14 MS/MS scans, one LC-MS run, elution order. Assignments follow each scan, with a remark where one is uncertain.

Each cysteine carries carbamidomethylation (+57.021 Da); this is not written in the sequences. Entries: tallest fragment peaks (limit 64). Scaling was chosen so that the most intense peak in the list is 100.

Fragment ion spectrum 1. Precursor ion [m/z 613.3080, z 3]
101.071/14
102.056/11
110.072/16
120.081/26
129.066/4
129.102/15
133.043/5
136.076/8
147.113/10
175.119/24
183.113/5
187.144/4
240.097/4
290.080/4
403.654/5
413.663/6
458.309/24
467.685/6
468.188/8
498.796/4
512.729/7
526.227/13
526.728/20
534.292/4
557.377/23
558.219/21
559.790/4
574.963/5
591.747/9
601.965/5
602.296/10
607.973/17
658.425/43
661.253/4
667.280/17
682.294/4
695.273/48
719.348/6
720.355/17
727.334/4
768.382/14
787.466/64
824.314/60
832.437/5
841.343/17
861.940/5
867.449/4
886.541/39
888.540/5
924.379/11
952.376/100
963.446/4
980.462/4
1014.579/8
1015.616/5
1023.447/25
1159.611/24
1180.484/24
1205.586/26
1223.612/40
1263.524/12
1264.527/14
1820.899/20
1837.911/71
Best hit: [Acetyl]-ERDDHEQVETVALVR
Match probability: 0.80
Peak identities: y1 = 175.119, y4 = 458.309, y5 = 557.377, y6 = 658.425, y7 = 787.466, y8 = 886.541, b4 = 558.219, b5 = 695.273, b6 = 824.314, b7 = 952.376, b8++ = 526.227, b9 = 1180.484, y9-H2O++ = 498.796, b6-H2O++ = 403.654, b7-H2O++ = 467.685, b10-H2O = 1263.524, b11-NH3++ = 682.294, a5 = 667.280, a7 = 924.379, prec = 1837.911, imm. Q = 101.071, imm. E = 102.056, imm. H = 110.072, b10-H2O isotope = 1264.527

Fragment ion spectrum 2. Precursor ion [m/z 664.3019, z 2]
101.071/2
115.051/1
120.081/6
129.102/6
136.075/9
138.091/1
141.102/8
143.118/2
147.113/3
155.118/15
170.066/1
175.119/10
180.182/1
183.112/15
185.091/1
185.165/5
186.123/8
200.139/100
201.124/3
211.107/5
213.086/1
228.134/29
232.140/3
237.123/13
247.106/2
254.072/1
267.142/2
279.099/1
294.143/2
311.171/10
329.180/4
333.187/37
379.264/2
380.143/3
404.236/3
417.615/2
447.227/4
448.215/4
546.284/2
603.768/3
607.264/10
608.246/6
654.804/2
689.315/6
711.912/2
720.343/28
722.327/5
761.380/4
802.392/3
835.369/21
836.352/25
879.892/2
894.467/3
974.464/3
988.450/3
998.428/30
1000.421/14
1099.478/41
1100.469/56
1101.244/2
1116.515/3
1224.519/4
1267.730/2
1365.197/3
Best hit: NITYDLCNTGR isolated at M+1
Match probability: 0.75
Alternative assignments: NITYDLCN[Deamidated]TGR, probability 0.15
The extra dalton could be deamidation or an isotope peak.
Source protein: Cytosol aminopeptidase (loopin-1, Q7K2S9) | Protein positions: 451-461 | Protein's organism: Drosophila melanogaster
Peak identities, assuming the first: y1 = 175.119, y2 = 232.140, y3 = 333.187, y4 = 447.227, y7 = 835.369, y8 = 998.428, y9 = 1099.478, b2 = 228.134, b3 = 329.180, b5 = 607.264, b6 = 720.343, b2-NH3 = 211.107, b3-H2O = 311.171, a2 = 200.139, prec-H2O++ = 654.804, TYD internal = 380.143, imm. Y = 136.075

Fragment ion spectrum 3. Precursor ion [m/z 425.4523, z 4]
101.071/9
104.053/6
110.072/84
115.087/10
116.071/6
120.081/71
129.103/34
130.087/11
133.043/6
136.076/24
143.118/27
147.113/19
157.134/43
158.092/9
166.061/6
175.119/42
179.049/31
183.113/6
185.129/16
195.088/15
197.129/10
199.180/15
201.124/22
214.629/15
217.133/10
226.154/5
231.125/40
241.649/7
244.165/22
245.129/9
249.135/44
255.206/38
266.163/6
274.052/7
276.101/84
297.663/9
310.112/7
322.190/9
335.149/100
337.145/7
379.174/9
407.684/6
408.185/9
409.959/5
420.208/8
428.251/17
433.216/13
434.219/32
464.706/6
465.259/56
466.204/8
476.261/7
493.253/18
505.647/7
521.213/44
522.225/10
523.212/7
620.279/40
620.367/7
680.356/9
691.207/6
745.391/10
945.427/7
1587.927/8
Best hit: KHPFM[Oxidation]IN[Deamidated]GHVADCR
Match probability: 0.60
Alternative assignments: KHPFM[Oxidation]INGHVADCR isolated at M+1, probability 0.25
The extra dalton could be deamidation or an isotope peak.
Source protein: MIP05510p (CG12973, Q9VP43) | Protein positions: 611-624 | Protein's organism: Drosophila melanogaster
Peak identities, assuming the first: y1 = 175.119, y2 = 335.149, y4 = 521.213, y5 = 620.279, y6++ = 379.174, y7++ = 407.684, b2 = 266.163, y1-NH3 = 158.092, b2-NH3 = 249.135, b4-NH3 = 493.253, N[Deamidated]GH internal = 310.112, imm. M = 104.053, imm. H = 110.072, imm. F = 120.081, imm. C(cam) = 133.043

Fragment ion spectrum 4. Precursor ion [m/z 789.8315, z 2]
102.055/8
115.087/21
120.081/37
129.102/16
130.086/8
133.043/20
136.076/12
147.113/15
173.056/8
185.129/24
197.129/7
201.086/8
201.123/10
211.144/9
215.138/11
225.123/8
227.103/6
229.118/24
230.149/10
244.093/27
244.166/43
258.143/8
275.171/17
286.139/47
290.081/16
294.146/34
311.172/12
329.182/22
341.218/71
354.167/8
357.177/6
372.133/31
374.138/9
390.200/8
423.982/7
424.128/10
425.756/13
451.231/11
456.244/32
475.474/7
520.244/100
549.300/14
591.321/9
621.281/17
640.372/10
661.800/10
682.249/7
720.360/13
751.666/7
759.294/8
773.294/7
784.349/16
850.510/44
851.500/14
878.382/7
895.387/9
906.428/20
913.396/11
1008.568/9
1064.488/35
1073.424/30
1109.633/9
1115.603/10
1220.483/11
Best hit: LDGAFCEYTPEM[Oxidation]K isolated at M+2
Match probability: 0.90
Mods: oxidation on M12 | Matched intensity: 47% | Source protein: Uridine phosphorylase (Dmel\CG3788, Q8T8S2) | Protein positions: 256-268 | Protein's organism: Drosophila melanogaster
Peak identities: y1 = 147.113, y2 = 294.146, y4 = 520.244, y6 = 784.349, y7 = 913.396, y8 = 1073.424, y9 = 1220.483, b2 = 229.118, b3 = 286.139, b4 = 357.177, y1-H2O = 129.102, y1-NH3 = 130.086, y2-CH4SO = 230.149, y4-CH4SO = 456.244, y6-CH4SO = 720.360, y7-H2O = 895.387, a2 = 201.123, a3 = 258.143, a4 = 329.182, DGA internal = 244.093, PEM[Oxidation] internal = 374.138, imm. E = 102.055, imm. F = 120.081, imm. C(cam) = 133.043, imm. Y = 136.076

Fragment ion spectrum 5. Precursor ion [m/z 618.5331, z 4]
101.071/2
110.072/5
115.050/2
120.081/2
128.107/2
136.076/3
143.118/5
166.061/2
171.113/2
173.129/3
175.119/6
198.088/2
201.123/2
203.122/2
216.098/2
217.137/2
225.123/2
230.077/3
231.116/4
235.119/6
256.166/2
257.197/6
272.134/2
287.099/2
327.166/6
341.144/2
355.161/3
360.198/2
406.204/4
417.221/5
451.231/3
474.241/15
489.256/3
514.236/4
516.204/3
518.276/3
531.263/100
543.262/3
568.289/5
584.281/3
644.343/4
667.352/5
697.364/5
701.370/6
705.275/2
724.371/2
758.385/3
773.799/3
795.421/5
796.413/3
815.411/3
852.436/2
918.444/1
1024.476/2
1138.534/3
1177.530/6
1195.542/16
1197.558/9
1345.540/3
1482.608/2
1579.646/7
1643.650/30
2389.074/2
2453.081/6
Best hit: QSGVVMLLPHSM[Oxidation]EGM[Dioxidation]GPEHSSGR
Match probability: 0.35
Peak identities: y1 = 175.119, y4 = 406.204, y5 = 543.262, y5++ = 272.134, y13++ = 705.275, y14++ = 773.799, y14+++ = 516.204, y15 = 1643.650, b2 = 216.098, y13-CH4SO = 1345.540, y14-CH4SO = 1482.608, y15-CH4SO = 1579.646, b2-H2O = 198.088, b4-NH3 = 355.161, b6-H2O = 584.281, b7-H2O = 697.364, a1 = 101.071, imm. H = 110.072

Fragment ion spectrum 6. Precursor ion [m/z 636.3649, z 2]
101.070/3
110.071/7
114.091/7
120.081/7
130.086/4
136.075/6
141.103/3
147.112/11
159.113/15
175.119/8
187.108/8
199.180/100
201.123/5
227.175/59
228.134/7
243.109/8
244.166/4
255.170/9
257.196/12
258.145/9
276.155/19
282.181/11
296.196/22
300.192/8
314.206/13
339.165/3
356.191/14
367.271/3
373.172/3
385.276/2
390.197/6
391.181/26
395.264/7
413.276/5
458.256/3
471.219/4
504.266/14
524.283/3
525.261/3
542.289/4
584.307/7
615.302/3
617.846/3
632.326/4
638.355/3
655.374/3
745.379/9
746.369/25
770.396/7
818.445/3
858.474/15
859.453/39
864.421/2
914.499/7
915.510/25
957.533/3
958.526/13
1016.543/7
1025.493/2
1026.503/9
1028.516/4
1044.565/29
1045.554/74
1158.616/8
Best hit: ILSVLNQIN[Deamidated]EK
Match probability: 0.98
Mods: deamidation on N9 | Matched intensity: 70% | Source protein: Male fertility factor kl5 (kl-5, Q5LJN5) | Protein positions: 1221-1231 | Protein's organism: Drosophila melanogaster
Peak identities: y1 = 147.112, y2 = 276.155, y3 = 391.181, y4 = 504.266, y5 = 632.326, y6 = 746.369, y7 = 859.453, y8 = 958.526, y9 = 1045.554, b2 = 227.175, b3 = 314.206, b4 = 413.276, y1-NH3 = 130.086, y2-H2O = 258.145, y3-H2O = 373.172, y5-NH3 = 615.302, y9-NH3 = 1028.516, b3-H2O = 296.196, b4-H2O = 395.264, a2 = 199.180, SV-CO internal = 159.113, SV internal = 187.108, LS internal = 201.123, LN internal = 228.134, NQ internal = 243.109, LSV-H2O internal = 282.181, LSV internal = 300.192, LNQ internal = 356.191, NQIN[Deamidated] internal = 471.219, imm. Q = 101.070

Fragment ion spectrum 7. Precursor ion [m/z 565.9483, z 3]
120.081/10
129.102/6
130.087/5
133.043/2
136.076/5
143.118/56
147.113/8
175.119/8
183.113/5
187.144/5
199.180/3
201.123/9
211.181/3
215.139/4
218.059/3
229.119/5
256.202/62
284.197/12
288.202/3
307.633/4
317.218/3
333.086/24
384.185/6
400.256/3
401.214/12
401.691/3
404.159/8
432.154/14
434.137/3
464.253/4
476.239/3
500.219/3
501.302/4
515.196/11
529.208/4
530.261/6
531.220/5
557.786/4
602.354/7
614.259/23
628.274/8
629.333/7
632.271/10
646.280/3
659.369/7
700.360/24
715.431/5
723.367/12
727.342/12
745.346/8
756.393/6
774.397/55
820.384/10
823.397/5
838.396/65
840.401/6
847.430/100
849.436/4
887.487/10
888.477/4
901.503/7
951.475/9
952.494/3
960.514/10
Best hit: CGDVVTLLN[Deamidated]GTTM[Oxidation]GIK
Match probability: 0.90
Mods: deamidation on N9 and oxidation on M13 | Matched intensity: 42% | Source protein: Cytosol aminopeptidase (loopin-1, Q7K2S9) | Protein positions: 351-366 | Protein's organism: Drosophila melanogaster
Peak identities: y1 = 147.113, y3 = 317.218, y4 = 464.253, y7 = 723.367, y8 = 838.396, y9 = 951.475, y9++ = 476.239, b2 = 218.059, b3 = 333.086, b4 = 432.154, b5 = 531.220, b6 = 632.271, b7 = 745.346, y1-H2O = 129.102, y1-NH3 = 130.087, y4-CH4SO = 400.256, y5-CH4SO = 501.302, y6-CH4SO = 602.354, y7-CH4SO = 659.369, y8-CH4SO = 774.397, y8-H2O = 820.384, y9-CH4SO = 887.487, b6-H2O = 614.259, b7-H2O = 727.342, a1 = 133.043, a4 = 404.159

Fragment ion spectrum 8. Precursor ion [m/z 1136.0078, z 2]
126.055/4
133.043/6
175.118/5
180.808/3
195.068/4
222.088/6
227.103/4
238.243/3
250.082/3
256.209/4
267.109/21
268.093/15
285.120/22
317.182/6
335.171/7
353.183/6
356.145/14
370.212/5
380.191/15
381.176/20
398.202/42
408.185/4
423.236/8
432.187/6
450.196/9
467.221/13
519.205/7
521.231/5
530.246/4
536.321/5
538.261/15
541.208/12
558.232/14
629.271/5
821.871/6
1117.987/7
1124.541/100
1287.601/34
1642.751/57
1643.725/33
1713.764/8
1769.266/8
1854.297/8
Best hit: [Acetyl]-QNLCAPEEYPTCTEITFR
Match probability: 0.80
Peak identities: y1 = 175.118, y3 = 423.236, y4 = 536.321, y9 = 1124.541, y10 = 1287.601, y13 = 1642.751, y13++ = 821.871, y14 = 1713.764, b2 = 285.120, b3 = 398.202, b4 = 558.232, b5 = 629.271, b2-H2O = 267.109, b2-NH3 = 268.093, b3-H2O = 380.191, b3-NH3 = 381.176, b4-NH3 = 541.208, a3 = 370.212, PE internal = 227.103, PEE internal = 356.145, PEEY internal = 519.205, imm. C(cam) = 133.043

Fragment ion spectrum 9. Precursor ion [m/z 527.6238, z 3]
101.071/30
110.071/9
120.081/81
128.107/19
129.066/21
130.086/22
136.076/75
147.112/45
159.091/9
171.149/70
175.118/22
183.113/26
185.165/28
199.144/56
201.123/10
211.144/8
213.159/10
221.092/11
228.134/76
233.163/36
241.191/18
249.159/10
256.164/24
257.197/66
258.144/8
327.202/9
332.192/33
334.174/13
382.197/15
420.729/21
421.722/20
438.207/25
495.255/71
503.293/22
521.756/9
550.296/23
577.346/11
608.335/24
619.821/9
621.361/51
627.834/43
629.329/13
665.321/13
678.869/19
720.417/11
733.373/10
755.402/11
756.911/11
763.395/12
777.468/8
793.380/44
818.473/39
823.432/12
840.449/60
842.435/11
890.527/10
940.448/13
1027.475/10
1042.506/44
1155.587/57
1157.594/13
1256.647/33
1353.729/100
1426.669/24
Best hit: AGVVVLSDPLLYGQK plus a sodium ion in place of a proton (+21.982 Da), site not determined
Match probability: 0.90
Source protein: Cytosol aminopeptidase (S-Lap7, Q500X4) | Protein positions: 370-384 | Protein's organism: Drosophila melanogaster
Peak identities: y1 = 147.112, y3 = 332.192, y4 = 495.255, y5 = 608.335, y7 = 818.473, y9 = 1042.506, y9++ = 521.756, y10 = 1155.587, y11++ = 627.834, y12 = 1353.729, b2 = 129.066, b3 = 228.134, b4 = 327.202, b8 = 763.395, y1-NH3 = 130.086, y2-NH3 = 258.144, b9-H2O = 842.435, a2 = 101.071, VV-CO internal = 171.149, LS-H2O internal = 183.113, VL-CO internal = 185.165, VV internal = 199.144, LS internal = 201.123, PL internal = 211.144, VL internal = 213.159, YG internal = 221.092, GVV internal = 256.164, LYG internal = 334.174, imm. Y = 136.076

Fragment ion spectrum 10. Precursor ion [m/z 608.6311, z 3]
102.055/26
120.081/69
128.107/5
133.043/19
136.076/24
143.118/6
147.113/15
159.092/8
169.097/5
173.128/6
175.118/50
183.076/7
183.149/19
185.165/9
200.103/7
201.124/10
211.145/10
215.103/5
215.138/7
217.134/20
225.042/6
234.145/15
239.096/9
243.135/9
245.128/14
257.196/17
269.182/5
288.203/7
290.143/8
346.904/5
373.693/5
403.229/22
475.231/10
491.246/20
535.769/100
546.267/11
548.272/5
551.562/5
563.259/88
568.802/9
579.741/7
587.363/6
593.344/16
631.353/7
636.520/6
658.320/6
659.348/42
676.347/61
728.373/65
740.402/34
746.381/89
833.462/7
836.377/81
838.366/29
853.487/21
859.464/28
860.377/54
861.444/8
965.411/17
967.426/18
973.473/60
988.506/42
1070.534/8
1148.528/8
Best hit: [Acetyl]-RFEALSLECLCLDR
Match probability: 0.70
Peak identities: y1 = 175.118, y2 = 290.143, y3 = 403.229, y4 = 563.259, y5 = 676.347, y6 = 836.377, y7 = 965.411, b3 = 475.231, b4 = 546.267, b5 = 659.348, b6 = 746.381, b6++ = 373.693, b7 = 859.464, b8 = 988.506, b9 = 1148.528, b6-H2O = 728.373, a5 = 631.353, LS-CO internal = 173.128, LS internal = 201.124, LE-CO internal = 215.138, LE internal = 243.135, imm. E = 102.055, imm. F = 120.081, imm. C(cam) = 133.043

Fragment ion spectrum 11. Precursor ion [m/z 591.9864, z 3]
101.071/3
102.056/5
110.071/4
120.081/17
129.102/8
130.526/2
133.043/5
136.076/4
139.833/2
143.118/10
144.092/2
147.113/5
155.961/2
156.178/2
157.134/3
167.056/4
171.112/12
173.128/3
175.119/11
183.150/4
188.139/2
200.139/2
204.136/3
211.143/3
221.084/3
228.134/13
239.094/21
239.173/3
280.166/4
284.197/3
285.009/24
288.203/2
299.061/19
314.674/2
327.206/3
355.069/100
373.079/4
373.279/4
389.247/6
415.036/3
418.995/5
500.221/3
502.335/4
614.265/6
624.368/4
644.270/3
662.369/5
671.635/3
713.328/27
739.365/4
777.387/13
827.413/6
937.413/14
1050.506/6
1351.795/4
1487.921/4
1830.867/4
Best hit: VQVPLSVLCDCITIR isolated at M+1
Match probability: 0.99
Mods: only the fixed ones | Matched intensity: 20%
Peak identities: y1 = 175.119, y2 = 288.203, y3 = 389.247, y4 = 502.335, y5 = 662.369, y6 = 777.387, y7 = 937.413, y8 = 1050.506, b2 = 228.134, b3 = 327.206, b6 = 624.368, a2 = 200.139, imm. Q = 101.071, imm. C(cam) = 133.043

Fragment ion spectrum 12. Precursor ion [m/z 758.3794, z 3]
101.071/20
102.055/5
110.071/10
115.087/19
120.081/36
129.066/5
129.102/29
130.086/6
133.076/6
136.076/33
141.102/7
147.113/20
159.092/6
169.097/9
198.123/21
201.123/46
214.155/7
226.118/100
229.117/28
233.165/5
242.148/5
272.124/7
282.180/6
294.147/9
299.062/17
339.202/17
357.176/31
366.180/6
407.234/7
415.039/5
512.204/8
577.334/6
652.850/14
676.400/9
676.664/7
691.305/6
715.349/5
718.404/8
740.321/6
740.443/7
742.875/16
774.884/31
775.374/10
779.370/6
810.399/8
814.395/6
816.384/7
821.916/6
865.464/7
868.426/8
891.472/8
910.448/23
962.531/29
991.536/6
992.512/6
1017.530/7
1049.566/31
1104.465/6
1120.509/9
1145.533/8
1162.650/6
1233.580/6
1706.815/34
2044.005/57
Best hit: DLPQISAPAIFGFHAN[Deamidated]ADIM[Oxidation]K
Match probability: 0.90
Mods: deamidation on N16 and oxidation on M20 | Matched intensity: 39% | Source protein: Dynein axonemal heavy chain 7 (Dhc36C, A0A6H2EJG3) | Protein positions: 3686-3706 | Protein's organism: Drosophila melanogaster
Peak identities: y1 = 147.113, y2 = 294.147, y3 = 407.234, y7 = 779.370, y10 = 1120.509, y14++ = 774.884, y15++ = 810.399, y16 = 1706.815, y17++ = 910.448, b2 = 229.117, y1-H2O = 129.102, y1-NH3 = 130.086, y6-NH3 = 691.305, y14-CH4SO++ = 742.875, a2 = 201.123, PAI internal = 282.180, LPQ internal = 339.202, imm. Q = 101.071, imm. H = 110.071, imm. F = 120.081

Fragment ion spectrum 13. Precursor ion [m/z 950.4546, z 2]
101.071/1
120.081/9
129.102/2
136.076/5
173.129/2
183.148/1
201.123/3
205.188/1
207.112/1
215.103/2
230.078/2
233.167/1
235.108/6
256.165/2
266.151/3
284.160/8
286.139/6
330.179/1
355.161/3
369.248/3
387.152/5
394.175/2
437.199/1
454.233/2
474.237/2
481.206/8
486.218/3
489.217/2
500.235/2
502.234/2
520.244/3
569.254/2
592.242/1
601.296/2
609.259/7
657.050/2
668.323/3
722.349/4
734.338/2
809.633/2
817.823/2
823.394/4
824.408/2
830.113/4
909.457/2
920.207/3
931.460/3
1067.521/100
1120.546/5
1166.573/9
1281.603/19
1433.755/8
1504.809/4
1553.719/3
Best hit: FSIGDVDVPFTLQSCSK
Match probability: 0.99
Mods: only the fixed ones | Matched intensity: 71%
Peak identities: y3 = 394.175, y4 = 481.206, y5 = 609.259, y6 = 722.349, y7 = 823.394, y9 = 1067.521, y10 = 1166.573, y11 = 1281.603, b2 = 235.108, b5 = 520.244, b7 = 734.338, y1-H2O = 129.102, y5-NH3 = 592.242, y15-H2O++ = 824.408, b3-H2O = 330.179, b5-H2O = 502.234, b6-H2O = 601.296, a2 = 207.112, SI-CO internal = 173.129, SI internal = 201.123, DV internal = 215.103, IGD internal = 286.139, GDVD internal = 387.152, imm. Q = 101.071, imm. F = 120.081

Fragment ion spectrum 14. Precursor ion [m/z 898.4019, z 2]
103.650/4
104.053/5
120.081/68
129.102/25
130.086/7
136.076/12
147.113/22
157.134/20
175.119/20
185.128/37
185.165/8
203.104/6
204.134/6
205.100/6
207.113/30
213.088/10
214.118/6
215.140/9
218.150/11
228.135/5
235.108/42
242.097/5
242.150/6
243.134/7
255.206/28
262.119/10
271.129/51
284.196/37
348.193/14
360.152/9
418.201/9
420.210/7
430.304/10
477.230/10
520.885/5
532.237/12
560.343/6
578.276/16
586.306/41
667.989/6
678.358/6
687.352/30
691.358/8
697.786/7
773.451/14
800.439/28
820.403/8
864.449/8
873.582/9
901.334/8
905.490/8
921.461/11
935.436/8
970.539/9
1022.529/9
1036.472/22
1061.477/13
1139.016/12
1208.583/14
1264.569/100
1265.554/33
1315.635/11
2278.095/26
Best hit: [Acetyl]-LDFNPMTDELTGTDGK
Match probability: 0.85
Mods: acetylation on the N-terminus | Matched intensity: 37% | Source protein: Aconitate hydratase, mitochondrial (mAcon2, Q8T4D6) | Protein positions: 503-518 | Protein's organism: Drosophila melanogaster
Peak identities: y1 = 147.113, y2 = 204.134, y4 = 420.210, y5 = 477.230, y6 = 578.276, y7 = 691.358, y8 = 820.403, y9 = 935.436, y10 = 1036.472, y12 = 1264.569, b2 = 271.129, b3 = 418.201, b4 = 532.237, y1-H2O = 129.102, y1-NH3 = 130.086, a2 = 243.134, imm. M = 104.053, imm. F = 120.081

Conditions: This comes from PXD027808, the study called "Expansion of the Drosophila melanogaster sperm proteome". The sample was prepared from Drosophila melanogaster. Conditions of this sample: strain: w1118; material: sperm from seminal vesicles; time: 7 days old; medium: cornmeal medium. The sample was digested using trypsin. The instrument used was Q Exactive.